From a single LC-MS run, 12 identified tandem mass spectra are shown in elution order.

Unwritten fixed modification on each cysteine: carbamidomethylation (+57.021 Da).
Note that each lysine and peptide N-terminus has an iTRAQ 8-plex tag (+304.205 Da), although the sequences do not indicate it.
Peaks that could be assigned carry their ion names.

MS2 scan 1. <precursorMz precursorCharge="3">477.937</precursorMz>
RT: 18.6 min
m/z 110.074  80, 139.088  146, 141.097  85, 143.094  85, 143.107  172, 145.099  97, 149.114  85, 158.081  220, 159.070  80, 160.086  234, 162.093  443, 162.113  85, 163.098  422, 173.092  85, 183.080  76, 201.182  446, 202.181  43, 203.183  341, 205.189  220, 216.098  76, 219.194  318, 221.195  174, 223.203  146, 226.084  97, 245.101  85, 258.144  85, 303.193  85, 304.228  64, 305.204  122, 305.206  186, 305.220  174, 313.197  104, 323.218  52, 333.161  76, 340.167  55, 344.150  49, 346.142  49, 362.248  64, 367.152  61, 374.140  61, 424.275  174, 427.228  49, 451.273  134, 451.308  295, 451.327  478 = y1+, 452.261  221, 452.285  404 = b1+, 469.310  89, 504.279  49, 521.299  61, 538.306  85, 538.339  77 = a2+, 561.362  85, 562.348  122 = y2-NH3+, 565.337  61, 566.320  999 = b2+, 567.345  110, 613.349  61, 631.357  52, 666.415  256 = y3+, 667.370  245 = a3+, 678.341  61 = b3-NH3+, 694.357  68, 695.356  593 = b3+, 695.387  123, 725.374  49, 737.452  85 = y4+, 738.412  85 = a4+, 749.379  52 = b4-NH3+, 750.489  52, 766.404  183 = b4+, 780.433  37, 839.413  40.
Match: FNEASQK
Assignment confidence: highly likely
Could also be: none

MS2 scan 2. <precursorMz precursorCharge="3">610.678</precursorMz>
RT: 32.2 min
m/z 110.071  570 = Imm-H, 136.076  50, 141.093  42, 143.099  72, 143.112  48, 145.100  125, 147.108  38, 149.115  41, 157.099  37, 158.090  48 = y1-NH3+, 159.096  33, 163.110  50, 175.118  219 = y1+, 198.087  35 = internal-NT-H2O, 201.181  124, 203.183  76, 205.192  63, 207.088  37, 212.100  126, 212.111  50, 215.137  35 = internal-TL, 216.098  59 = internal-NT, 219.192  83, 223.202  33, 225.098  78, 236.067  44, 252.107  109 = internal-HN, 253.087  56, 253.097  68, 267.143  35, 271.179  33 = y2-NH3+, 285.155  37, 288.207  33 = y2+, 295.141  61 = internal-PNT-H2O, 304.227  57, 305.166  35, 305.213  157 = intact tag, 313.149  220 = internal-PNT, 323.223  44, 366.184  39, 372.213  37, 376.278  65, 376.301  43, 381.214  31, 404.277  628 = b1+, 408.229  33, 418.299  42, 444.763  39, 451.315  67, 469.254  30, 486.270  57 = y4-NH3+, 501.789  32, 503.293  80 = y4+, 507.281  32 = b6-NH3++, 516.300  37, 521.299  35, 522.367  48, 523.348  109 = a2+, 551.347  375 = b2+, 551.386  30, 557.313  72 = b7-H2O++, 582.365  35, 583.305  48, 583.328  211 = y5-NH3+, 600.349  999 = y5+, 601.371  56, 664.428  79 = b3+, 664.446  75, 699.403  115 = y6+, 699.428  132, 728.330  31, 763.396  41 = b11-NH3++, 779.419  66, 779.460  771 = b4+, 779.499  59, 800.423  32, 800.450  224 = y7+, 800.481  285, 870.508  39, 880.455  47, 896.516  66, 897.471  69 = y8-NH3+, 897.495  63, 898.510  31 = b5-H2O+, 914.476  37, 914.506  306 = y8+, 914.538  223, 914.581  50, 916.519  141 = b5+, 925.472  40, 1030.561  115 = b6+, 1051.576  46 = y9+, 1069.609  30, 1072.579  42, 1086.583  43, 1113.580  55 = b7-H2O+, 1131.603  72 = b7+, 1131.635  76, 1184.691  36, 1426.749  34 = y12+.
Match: VFLDHNTVPNTLR
Assignment confidence: almost certain
Could also be: none

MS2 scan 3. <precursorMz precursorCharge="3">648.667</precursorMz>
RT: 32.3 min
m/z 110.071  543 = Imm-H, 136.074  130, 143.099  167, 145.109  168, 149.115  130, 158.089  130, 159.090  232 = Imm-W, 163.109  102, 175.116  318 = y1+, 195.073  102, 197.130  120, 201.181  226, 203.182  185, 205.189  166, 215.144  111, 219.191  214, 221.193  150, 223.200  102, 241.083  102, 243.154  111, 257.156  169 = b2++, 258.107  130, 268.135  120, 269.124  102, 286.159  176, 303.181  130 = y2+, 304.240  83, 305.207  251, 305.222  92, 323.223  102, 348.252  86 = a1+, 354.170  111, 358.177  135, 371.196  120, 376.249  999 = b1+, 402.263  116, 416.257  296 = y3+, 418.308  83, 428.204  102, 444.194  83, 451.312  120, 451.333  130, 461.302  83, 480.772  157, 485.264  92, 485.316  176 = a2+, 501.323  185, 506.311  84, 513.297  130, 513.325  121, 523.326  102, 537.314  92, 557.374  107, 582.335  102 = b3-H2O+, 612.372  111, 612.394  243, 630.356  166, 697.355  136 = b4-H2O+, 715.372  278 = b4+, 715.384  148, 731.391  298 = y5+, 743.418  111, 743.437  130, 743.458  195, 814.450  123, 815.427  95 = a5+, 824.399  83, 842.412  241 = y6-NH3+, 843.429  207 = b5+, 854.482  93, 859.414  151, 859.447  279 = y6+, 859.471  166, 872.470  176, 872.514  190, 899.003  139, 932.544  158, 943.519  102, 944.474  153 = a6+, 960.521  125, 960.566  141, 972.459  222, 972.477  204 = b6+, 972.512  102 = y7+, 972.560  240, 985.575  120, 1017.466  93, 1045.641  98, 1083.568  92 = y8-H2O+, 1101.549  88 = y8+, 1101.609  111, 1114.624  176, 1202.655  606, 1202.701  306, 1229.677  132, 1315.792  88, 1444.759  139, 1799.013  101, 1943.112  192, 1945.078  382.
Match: AHSDQELQEWIQR
Assignment confidence: almost certain
Could also be: none

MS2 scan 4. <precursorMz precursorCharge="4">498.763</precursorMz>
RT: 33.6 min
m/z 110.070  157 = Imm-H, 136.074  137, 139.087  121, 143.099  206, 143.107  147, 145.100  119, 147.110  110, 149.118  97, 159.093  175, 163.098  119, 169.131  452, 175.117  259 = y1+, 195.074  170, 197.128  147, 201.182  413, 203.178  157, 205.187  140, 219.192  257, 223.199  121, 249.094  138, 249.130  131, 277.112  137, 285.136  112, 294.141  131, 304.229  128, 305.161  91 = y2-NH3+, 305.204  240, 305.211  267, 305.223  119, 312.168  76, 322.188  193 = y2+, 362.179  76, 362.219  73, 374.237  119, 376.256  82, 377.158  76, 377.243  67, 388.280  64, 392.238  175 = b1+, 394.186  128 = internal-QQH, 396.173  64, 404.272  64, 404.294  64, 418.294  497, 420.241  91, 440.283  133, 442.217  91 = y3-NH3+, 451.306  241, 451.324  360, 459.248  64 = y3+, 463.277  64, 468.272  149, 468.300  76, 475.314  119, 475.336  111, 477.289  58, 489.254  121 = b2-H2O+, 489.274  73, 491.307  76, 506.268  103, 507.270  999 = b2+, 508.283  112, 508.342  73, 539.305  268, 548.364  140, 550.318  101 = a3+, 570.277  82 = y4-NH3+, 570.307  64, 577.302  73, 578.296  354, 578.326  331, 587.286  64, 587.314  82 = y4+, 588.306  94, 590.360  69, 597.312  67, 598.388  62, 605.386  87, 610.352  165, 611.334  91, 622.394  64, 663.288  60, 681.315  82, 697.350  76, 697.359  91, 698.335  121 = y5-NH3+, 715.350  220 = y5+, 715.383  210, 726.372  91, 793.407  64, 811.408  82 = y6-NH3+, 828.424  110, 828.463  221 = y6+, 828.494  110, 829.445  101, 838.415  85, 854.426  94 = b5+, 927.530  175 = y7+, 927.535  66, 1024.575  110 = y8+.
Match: SDAFENPVLQQHFR
Assignment confidence: almost certain
Could also be: none

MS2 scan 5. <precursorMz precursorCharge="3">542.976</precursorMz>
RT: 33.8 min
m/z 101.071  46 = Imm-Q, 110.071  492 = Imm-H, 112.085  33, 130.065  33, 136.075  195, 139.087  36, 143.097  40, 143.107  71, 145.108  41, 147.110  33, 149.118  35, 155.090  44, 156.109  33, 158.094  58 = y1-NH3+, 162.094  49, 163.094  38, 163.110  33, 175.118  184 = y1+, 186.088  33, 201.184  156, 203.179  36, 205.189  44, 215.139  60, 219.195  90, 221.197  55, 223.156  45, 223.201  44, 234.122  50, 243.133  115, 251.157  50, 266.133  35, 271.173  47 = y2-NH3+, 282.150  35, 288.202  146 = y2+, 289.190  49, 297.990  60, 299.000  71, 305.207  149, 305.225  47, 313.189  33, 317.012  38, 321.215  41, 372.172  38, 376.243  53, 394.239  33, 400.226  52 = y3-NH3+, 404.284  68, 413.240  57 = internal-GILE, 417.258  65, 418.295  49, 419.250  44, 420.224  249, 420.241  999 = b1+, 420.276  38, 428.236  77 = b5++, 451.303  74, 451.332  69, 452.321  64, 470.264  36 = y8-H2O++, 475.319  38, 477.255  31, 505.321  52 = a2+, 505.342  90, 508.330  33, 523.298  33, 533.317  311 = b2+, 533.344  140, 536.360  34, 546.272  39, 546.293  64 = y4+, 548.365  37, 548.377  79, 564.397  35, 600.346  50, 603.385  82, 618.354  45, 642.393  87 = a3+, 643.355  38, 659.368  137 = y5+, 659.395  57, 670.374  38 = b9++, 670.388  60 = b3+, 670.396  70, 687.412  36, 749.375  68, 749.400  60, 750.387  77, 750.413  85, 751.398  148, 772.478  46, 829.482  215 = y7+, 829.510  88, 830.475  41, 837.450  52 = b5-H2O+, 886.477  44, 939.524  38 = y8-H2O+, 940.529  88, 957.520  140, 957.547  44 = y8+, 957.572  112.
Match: DLHQGILEELR
Assignment confidence: almost certain
Could also be: none

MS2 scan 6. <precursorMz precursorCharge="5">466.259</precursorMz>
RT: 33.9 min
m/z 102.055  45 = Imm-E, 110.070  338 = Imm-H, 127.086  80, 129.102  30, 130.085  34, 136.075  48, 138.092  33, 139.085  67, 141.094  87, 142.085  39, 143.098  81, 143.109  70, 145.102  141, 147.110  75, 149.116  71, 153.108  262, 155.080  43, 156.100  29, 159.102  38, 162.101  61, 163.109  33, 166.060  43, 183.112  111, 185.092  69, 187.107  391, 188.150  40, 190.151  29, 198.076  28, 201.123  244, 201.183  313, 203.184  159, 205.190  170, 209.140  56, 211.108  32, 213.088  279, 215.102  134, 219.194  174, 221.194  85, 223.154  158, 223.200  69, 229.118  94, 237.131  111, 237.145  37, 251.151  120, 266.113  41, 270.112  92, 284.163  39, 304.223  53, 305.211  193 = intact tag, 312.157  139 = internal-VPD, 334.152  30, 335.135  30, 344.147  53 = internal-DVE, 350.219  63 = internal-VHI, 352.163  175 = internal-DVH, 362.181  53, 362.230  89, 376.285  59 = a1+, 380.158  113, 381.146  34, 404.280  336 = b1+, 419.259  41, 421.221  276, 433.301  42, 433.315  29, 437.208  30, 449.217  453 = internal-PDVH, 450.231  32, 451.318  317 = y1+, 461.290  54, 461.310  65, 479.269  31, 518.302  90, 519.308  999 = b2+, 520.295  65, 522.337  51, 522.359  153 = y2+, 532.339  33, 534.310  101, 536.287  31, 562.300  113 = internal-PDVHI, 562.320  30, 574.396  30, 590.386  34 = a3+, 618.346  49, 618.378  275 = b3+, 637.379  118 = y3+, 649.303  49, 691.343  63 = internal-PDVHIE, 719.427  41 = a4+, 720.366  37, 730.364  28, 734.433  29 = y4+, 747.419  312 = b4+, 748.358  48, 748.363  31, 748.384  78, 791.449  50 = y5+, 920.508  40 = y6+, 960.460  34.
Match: VDVEVPDVHIEGPDAK
Assignment confidence: almost certain
Could also be: none

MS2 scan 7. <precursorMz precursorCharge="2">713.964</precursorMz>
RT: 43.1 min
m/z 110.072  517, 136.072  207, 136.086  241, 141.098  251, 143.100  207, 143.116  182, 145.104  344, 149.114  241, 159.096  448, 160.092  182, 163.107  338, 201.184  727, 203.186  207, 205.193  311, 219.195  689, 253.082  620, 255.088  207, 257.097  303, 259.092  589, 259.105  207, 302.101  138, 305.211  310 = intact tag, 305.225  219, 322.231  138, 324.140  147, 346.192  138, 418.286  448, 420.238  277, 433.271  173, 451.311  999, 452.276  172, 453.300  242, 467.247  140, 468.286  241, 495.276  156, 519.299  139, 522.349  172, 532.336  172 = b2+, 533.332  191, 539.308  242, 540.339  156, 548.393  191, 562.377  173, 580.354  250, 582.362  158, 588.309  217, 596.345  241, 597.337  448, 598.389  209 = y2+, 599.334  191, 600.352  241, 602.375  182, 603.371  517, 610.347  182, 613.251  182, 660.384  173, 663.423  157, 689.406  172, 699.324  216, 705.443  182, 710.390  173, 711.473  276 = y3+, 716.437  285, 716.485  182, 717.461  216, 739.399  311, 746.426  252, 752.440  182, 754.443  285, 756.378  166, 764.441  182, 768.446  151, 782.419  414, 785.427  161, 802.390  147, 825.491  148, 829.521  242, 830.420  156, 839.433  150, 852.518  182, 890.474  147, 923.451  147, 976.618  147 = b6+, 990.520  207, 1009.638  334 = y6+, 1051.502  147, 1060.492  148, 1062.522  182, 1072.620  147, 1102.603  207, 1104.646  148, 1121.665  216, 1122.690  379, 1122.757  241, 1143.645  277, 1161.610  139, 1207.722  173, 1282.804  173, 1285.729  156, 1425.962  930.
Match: LNAILFK
Assignment confidence: highly likely
Could also be: none

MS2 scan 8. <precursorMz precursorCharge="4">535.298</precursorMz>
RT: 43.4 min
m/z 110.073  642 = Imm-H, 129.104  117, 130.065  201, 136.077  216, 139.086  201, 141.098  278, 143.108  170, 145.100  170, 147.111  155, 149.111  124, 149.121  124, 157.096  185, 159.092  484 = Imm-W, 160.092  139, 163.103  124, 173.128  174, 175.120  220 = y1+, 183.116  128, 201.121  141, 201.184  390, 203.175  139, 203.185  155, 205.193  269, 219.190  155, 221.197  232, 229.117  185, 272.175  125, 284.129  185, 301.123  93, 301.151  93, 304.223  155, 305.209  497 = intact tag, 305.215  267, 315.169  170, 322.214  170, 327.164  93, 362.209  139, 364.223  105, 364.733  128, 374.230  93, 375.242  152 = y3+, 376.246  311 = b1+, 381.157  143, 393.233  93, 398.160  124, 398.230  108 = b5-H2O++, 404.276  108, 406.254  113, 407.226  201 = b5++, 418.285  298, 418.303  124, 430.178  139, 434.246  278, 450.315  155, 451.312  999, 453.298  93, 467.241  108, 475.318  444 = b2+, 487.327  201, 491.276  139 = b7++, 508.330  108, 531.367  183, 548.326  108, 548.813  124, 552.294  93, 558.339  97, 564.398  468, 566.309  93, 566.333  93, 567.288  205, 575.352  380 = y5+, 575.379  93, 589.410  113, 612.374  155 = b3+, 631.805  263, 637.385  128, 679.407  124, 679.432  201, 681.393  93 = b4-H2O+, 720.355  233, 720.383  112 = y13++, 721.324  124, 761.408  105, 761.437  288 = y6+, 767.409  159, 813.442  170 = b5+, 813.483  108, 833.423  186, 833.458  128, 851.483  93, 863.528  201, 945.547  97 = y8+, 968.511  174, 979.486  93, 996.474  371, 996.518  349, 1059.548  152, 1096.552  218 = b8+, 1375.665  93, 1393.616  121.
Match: AVHSNPADPALWSLLSR
Assignment confidence: almost certain
Could also be: none

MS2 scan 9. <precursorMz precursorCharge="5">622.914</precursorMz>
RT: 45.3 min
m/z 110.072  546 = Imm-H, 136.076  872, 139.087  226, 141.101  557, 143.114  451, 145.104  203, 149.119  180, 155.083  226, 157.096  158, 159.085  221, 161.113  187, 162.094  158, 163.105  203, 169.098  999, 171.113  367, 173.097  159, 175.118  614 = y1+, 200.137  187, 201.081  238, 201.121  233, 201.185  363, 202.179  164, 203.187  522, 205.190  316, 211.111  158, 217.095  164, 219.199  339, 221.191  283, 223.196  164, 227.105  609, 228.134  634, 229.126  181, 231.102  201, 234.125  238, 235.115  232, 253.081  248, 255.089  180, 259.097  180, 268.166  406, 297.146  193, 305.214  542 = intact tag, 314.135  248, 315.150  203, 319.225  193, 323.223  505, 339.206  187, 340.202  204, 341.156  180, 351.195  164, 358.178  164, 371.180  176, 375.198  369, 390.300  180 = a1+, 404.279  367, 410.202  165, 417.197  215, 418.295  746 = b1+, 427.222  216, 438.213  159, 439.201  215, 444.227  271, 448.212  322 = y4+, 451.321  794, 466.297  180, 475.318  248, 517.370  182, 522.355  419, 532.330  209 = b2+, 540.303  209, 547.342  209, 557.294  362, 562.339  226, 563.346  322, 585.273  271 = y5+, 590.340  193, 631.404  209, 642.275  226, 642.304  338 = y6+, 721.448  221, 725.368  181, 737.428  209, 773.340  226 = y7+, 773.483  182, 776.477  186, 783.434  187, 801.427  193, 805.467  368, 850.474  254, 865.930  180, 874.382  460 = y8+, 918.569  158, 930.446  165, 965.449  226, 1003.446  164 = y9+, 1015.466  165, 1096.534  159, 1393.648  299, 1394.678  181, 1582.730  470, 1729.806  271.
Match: LNFLSPELPAVAEFSTSETMGHSADR
Assignment confidence: highly likely
Could also be: none

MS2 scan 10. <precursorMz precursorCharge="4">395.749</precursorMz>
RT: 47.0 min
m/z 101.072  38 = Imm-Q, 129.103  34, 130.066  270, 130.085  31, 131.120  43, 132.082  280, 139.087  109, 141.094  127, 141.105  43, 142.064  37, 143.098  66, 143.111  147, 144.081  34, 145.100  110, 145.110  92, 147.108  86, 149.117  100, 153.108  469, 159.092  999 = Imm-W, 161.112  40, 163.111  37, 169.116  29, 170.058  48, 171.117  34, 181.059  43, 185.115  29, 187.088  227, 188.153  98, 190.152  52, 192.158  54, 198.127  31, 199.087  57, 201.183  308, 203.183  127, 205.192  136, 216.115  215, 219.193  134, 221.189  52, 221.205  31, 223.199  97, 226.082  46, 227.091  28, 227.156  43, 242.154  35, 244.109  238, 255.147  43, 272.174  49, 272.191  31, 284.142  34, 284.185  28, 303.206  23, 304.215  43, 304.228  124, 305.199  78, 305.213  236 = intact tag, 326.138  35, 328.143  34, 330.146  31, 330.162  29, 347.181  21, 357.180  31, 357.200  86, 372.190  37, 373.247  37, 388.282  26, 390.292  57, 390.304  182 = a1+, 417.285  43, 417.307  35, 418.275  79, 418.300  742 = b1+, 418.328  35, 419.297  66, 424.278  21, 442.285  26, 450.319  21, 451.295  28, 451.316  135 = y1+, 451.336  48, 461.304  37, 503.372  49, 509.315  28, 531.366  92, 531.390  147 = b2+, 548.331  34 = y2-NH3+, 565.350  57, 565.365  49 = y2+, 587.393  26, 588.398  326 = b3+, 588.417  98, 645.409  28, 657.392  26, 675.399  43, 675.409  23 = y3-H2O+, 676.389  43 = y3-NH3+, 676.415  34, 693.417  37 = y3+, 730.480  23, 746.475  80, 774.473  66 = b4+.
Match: LLGWIQNK
Assignment confidence: almost certain
Could also be: none

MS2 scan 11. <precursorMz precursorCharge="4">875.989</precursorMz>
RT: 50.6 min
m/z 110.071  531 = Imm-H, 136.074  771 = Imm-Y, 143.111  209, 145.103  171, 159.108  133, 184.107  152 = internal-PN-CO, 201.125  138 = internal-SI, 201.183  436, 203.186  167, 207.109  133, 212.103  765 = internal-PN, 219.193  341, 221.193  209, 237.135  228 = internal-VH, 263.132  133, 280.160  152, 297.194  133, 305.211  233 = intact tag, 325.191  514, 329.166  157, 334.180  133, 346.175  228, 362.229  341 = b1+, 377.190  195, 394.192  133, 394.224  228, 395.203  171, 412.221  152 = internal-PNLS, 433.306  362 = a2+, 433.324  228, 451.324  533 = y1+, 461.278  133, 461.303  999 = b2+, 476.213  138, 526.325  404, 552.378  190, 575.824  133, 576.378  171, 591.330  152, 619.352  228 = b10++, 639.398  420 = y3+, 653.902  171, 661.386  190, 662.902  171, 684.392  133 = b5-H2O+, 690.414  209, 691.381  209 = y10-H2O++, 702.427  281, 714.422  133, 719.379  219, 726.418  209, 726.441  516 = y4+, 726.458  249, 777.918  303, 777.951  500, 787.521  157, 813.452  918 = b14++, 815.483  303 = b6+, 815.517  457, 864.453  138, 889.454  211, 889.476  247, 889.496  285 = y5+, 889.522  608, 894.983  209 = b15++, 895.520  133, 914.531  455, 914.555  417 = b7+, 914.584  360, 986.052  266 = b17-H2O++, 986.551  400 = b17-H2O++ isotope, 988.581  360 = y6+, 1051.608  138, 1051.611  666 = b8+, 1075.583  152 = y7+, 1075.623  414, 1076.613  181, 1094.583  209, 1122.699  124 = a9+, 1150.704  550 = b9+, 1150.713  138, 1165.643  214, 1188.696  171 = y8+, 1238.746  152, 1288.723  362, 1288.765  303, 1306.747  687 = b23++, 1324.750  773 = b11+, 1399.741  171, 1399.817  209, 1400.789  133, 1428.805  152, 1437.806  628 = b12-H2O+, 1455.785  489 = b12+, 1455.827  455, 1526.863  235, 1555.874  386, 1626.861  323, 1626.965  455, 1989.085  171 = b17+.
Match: GVPGSIVHVSSMVAYVTLPNLSVYSSTK
Assignment confidence: almost certain
Could also be: none

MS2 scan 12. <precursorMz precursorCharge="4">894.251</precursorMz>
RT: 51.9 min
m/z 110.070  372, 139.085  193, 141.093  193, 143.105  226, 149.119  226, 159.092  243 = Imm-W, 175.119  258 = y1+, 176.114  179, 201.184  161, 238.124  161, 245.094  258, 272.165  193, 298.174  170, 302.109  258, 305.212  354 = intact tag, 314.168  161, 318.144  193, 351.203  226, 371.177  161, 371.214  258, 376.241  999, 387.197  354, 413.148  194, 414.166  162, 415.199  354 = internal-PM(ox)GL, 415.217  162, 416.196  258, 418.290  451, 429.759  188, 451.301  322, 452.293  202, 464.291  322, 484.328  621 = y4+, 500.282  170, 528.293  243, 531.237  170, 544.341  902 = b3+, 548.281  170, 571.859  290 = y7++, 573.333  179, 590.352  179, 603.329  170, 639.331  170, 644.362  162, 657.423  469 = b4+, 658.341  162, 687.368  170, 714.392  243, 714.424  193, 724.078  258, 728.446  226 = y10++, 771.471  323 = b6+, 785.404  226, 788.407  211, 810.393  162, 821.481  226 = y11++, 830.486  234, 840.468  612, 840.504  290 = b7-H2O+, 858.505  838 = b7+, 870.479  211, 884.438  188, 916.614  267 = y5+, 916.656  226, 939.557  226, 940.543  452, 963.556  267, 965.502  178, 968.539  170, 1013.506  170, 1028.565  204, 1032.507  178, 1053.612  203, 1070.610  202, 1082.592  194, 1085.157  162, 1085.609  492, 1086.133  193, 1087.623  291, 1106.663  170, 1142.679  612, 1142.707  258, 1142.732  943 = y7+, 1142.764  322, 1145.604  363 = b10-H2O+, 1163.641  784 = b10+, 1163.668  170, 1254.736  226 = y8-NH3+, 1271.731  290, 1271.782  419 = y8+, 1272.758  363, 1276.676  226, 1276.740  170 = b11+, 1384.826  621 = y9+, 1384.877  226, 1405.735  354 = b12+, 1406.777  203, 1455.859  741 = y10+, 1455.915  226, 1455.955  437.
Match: APALGGSFTGLEPM(ox)GLLWALEPEKPLVR
Assignment confidence: almost certain
Could also be: none

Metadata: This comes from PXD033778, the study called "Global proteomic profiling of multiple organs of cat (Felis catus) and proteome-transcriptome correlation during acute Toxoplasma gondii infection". The sample derives from Felis catus. The digestion used trypsin. Acquisition instrument: TripleTOF 5600.